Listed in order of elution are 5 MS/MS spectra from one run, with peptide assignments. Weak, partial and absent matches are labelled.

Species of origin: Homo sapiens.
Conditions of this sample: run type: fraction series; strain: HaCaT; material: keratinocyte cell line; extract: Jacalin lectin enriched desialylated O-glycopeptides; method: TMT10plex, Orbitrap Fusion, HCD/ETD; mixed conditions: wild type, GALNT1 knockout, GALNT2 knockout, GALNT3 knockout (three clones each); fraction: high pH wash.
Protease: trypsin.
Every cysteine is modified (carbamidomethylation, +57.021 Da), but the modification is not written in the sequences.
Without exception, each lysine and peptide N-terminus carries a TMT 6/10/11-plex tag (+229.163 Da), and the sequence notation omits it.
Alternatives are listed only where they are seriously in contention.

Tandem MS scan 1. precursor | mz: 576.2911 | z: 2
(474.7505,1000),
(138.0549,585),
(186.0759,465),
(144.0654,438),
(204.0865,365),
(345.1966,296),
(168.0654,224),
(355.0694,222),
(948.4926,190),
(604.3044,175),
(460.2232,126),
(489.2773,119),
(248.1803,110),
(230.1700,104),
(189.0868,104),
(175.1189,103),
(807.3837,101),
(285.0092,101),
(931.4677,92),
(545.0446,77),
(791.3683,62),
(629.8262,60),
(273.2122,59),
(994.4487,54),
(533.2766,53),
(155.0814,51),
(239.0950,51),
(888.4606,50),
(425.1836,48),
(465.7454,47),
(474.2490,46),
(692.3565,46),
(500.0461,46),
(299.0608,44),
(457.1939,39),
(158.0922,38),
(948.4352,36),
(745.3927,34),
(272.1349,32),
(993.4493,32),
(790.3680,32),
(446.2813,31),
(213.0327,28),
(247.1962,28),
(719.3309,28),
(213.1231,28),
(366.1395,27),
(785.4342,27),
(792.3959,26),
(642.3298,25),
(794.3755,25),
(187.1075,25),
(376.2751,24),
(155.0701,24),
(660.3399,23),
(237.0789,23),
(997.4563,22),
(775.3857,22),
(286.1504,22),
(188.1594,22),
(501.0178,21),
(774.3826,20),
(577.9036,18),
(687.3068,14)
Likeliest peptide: unknown

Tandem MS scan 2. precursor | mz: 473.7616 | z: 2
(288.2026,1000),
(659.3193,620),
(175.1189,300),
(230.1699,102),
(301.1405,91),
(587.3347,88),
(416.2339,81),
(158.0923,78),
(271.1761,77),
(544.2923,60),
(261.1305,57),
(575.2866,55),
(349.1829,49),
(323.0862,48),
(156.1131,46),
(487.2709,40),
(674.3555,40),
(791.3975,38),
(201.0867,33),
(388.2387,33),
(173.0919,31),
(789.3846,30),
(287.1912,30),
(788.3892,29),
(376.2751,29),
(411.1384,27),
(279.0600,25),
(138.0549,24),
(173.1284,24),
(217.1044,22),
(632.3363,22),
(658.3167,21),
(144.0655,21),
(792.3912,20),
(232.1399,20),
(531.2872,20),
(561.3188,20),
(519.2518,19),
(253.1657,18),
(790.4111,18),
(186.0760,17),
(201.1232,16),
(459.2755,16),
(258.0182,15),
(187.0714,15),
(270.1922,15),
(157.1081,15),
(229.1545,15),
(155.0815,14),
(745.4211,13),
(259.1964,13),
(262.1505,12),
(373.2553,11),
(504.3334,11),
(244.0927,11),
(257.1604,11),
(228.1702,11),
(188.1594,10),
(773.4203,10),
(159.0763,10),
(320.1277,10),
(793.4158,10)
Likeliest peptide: GEAGDLR
Match probability: 0.75
Assigned peaks:
175.12	y1
288.20	y2
531.29	y5
287.19	b1
416.23	b2
487.27	b3
544.29	b4
659.32	b5
157.11	y1-H2O
158.09	y1-NH3
270.19	y2-H2O
271.18	y2-NH3
259.20	a1
388.24	a2
459.28	a3
173.09	internal-EA-CO
201.09	internal-EA
244.09	internal-AGD
230.17	cleaved tag

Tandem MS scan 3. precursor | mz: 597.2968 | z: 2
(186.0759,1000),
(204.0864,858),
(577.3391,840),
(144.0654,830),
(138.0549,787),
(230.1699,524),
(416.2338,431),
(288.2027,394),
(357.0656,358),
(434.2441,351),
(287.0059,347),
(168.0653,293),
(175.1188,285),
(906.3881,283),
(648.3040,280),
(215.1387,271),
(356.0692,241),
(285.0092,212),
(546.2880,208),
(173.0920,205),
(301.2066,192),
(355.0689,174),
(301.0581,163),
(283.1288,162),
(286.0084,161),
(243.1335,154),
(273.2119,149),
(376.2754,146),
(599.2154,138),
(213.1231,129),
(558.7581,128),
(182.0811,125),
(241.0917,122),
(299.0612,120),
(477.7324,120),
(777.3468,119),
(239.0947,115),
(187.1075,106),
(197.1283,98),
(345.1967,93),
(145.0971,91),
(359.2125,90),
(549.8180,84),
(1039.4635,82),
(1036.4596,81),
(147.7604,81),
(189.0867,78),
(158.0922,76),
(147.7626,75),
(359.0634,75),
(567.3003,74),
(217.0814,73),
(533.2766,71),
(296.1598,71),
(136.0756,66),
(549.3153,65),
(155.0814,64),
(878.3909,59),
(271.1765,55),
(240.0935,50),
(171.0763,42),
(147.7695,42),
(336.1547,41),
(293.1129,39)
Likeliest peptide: SSEDEELR
Match probability: 0.90
Assigned peaks:
175.12	y1
288.20	y2
546.29	y4
533.28	b3
648.30	b4
777.35	b5
906.39	b6
158.09	y1-NH3
271.18	y2-NH3
878.39	a6
230.17	cleaved tag

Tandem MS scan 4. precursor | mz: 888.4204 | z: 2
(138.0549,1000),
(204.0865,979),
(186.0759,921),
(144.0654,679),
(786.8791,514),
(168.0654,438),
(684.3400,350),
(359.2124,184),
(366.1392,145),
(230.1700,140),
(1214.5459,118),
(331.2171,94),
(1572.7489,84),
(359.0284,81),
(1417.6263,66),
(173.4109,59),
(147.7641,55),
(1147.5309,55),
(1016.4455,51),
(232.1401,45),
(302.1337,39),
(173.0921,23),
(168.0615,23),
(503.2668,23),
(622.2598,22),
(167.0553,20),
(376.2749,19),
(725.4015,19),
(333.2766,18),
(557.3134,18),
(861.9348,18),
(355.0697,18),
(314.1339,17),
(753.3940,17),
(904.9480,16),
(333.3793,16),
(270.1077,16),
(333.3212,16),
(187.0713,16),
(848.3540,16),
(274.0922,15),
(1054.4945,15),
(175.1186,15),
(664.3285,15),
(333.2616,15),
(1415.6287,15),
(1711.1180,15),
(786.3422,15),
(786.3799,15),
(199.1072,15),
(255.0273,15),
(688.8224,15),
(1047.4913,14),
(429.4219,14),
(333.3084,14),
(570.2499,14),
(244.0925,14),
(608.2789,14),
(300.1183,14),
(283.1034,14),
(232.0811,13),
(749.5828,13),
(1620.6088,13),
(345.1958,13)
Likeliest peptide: no reliable match

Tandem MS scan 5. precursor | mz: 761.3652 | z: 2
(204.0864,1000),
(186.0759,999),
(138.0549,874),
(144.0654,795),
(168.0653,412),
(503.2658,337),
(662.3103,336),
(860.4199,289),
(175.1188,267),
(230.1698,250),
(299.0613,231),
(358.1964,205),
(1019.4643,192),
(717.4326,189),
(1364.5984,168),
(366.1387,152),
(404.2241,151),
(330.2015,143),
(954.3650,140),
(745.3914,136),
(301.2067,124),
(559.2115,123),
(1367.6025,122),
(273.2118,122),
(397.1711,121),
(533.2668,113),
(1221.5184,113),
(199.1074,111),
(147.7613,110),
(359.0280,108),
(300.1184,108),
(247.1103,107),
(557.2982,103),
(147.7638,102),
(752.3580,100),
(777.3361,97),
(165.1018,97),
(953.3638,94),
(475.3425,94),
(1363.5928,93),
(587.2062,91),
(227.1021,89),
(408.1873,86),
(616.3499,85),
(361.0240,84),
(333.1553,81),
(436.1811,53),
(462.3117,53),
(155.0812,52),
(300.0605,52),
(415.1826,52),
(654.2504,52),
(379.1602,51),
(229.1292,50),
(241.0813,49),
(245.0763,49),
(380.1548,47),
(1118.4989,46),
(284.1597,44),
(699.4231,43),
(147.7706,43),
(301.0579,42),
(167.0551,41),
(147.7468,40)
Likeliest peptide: ASDLEDEESAAR
Match probability: 0.99
Assigned peaks:
175.12	y1
404.22	y4
533.27	y5
662.31	y6
777.34	y7
1019.46	y9
1221.52	y11
301.21	b1
503.27	b3
616.35	b4
745.39	b5
860.42	b6
1118.50	b8
229.13	y2-NH3
273.21	a1
752.36	prec-H2O++
230.17	cleaved tag